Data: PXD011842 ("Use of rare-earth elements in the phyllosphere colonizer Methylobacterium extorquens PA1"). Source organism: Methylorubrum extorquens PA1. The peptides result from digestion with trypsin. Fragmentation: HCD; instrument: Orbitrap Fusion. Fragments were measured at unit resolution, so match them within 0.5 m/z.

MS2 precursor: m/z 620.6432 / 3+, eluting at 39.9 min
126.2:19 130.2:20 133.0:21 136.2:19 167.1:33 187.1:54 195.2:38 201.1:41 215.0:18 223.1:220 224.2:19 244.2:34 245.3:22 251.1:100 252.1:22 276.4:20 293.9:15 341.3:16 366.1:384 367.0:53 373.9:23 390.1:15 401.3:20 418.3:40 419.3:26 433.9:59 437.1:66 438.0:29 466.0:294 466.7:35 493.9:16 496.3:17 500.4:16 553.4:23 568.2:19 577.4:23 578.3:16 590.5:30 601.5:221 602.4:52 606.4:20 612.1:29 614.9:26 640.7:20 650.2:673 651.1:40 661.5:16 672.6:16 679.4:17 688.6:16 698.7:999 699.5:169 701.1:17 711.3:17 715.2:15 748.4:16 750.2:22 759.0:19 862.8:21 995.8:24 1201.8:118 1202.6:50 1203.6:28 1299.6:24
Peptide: SYDVPPPGGESLKDTAAR (prob. 90%)
Modifications: none
Molecular formula: C80H126N22O29
Mass error: +0.9 ppm
Explained intensity: 69%
Cleavages seen: 6 of 17
Protein match: 2,3-bisphosphoglycerate-dependent phosphoglycerate mutase (gpmA, A9W5P5)
Protein positions: 117-134
Measured neutral mass: 1858.908 Da
Assignments: 223.1 = a2, 251.1 = b2, 366.1 = b3, 367.0 = b3 iso1, 418.3 = y4, 466.0 = y14+++, 601.5 = y12++, 614.9 = prec-H2O+++, 650.2 = y13++, 698.7 = y14++, 1201.8 = y12, 1202.6 = y12 iso1